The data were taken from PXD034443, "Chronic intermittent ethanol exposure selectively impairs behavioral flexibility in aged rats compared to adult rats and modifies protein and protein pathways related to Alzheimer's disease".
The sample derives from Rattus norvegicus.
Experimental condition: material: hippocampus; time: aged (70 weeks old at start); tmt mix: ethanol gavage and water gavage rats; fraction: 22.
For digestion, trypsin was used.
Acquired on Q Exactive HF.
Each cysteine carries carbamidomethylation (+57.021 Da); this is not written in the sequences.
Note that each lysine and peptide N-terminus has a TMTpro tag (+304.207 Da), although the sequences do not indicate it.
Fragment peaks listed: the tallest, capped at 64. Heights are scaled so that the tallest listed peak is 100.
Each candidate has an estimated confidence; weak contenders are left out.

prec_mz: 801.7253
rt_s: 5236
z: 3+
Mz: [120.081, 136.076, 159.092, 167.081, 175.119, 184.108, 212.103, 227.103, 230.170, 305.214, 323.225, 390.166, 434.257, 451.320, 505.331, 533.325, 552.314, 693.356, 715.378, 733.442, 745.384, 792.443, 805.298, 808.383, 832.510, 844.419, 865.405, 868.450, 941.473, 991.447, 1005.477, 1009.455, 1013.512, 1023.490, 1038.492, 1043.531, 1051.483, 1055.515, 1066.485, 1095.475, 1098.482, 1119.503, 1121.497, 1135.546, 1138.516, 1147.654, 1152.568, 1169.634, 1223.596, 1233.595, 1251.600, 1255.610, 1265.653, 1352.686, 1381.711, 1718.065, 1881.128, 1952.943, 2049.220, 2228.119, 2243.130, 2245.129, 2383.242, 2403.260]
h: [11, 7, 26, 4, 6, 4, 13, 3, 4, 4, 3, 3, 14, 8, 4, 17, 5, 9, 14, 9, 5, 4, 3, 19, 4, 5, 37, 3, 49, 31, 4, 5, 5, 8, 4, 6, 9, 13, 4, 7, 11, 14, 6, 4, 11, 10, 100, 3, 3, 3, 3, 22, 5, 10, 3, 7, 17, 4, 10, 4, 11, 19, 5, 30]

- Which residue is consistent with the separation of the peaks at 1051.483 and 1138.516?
  Observed difference: 87.033. Matching residue: serine (S). Residue mass: 87.032.

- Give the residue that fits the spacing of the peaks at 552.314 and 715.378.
  Observed difference: 163.064. Matching residue: tyrosine (Y). Residue mass: 163.063.

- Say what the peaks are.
  - imm Y, 136.076
- imm W, 159.092
- y1, 175.119
- int. PN-28, 184.108
- int. PN, 212.103
- int. PE, 227.103
- cleaved tag, 305.214
- int. PEY, 390.166
- b1, 434.257
- a2, 505.331
- b2, 533.325
- y4, 552.314
- b3, 693.356
- y5, 715.378
- b4, 808.383
- y6, 844.419
- b5, 865.405
- y7, 941.473
- a6, 1023.490
- y8-17, 1038.492
- b6, 1051.483
- y8, 1055.515
- y9-17, 1135.546
- b7, 1138.516
- y9, 1152.568
- b8-18, 1233.595
- b8, 1251.600
- y10, 1265.653
- y11, 1352.686

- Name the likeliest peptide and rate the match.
  #1 EVCDGWSLPNPEYYTLR [99%]

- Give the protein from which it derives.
  Engulfment and cell motility 2 (Elmo2, A0A8I6G6K9), residues 50 to 66.